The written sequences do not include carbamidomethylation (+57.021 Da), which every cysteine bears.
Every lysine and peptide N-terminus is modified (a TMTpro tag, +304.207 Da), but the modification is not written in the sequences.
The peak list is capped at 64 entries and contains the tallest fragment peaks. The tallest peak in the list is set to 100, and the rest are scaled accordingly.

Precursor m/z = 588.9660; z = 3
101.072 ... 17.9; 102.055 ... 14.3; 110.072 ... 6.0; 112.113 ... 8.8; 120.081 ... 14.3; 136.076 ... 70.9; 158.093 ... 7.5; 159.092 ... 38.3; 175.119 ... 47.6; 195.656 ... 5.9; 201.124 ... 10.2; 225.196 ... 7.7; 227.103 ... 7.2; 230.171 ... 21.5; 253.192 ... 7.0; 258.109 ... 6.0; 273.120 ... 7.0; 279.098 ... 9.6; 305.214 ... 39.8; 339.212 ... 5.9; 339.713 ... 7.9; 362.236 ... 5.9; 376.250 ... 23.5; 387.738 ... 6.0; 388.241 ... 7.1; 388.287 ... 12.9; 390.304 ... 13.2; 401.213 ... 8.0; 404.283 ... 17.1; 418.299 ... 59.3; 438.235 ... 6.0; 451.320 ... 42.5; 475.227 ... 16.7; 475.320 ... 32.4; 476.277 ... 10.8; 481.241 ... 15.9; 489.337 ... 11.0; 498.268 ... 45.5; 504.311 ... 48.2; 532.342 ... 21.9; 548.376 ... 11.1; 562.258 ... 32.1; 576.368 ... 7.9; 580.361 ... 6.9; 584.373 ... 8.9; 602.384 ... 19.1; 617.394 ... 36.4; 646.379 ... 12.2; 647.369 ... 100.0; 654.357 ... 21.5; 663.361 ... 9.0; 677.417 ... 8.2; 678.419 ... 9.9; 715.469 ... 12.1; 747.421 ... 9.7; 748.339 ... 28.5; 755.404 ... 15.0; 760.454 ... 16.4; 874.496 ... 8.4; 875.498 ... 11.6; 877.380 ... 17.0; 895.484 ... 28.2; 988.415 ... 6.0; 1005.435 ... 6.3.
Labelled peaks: 175.12 -> y1 +R, 475.23 -> y4 +GQD, 562.26 -> y5 +S, 748.34 -> y6 +W, 877.38 -> y7 +E, 1005.44 -> y8 +Q, 418.30 -> b1 +L, 532.34 -> b2 +N, 647.37 -> b3 +D, 760.45 -> b4 +L, 158.09 -> y1-NH3, 273.12 -> y2-NH3, 988.42 -> y8-NH3, 390.30 -> a1, 101.07 -> immonium Q, 102.06 -> immonium E, 159.09 -> immonium W, 305.21 -> tag ion
Plausible peptides:
1. LNDLQEWSGQDR, near certain, 99%
PTMs: only the fixed ones; Molecular formula: C69[13C]7H118N20[15N]2O26; Precursor mass error: -0.1 ppm; Explained intensity: 41%; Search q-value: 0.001; Observed mass: 1763.876 Da
Likely interfering peptide: AQLYDLTGVPPER (3+, m/z 588.33): 401.21 -> y3, 498.27 -> y4, 504.31 -> b2, 617.39 -> b3, 654.36 -> y6, 755.40 -> y7, 895.48 -> b5

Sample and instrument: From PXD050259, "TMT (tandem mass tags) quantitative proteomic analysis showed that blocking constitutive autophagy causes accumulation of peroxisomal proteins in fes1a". In terms of species, the sample is from Arabidopsis thaliana. Sample conditions: material: seedlings; medium: MS solid medium. The protease used was trypsin. Spectra were recorded on Q Exactive HF using HCD fragmentation.